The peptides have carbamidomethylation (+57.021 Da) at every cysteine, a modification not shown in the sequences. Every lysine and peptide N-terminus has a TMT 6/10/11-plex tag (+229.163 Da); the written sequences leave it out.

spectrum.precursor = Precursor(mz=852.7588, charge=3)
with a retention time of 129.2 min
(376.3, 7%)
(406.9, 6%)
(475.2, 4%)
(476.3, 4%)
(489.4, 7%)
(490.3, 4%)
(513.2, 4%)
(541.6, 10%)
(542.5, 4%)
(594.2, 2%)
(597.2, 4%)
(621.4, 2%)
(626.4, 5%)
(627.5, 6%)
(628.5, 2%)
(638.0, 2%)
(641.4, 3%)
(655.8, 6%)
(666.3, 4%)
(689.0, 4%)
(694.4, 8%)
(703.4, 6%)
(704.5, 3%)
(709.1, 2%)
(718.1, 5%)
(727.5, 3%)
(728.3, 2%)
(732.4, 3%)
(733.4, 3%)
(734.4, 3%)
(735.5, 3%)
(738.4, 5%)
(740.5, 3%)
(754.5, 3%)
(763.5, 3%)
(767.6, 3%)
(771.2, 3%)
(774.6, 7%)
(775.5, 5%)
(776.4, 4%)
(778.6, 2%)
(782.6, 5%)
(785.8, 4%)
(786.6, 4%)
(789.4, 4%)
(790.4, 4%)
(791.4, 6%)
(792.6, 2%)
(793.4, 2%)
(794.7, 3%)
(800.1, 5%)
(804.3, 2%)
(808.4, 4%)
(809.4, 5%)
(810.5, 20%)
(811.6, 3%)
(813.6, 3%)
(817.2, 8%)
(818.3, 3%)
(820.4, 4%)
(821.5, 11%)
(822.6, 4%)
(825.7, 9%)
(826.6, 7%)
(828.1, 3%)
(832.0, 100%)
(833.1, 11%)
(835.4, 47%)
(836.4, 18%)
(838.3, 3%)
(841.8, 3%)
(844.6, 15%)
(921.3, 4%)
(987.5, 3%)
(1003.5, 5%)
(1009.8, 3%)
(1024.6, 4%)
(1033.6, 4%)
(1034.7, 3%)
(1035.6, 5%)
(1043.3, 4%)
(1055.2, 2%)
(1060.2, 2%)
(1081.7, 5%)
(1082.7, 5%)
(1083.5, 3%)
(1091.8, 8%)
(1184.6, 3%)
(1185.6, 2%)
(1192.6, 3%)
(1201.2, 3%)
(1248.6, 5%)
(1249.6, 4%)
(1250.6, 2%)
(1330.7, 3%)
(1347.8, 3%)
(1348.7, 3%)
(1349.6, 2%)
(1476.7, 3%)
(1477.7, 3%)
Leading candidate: MDINAPDM[Oxidation]DVQGPDWHLK [good, 85%]
Elemental formula: C106[13C]8H176N26[15N]2O34S2
Calculated mass: 2555.2554 Da
Mass error: -0.3 ppm
Bonds covered: 9 of 17
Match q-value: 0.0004
Matched peaks:
376.3,y1
476.3,b2
489.4,y2
541.6,y7++
626.4,y3
703.4,b4
704.5,b4 isotope
1024.6,y6
1081.7,y7
1248.6,b9
1249.6,b9 isotope
1347.8,b10

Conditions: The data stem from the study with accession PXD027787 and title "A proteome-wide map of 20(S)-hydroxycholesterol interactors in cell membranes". organism=Mus musculus. Experimental condition: strain: NIH3T3; material: cell lysate; extract: biotinylated 20(S)-hydroxycholesterol probe pulldown; method: TMT6plex labelling, real-time search. Enzymatic digestion was performed using trypsin. Fragmentation used: CID. The fragment scans are low resolution (about ±0.5 m/z).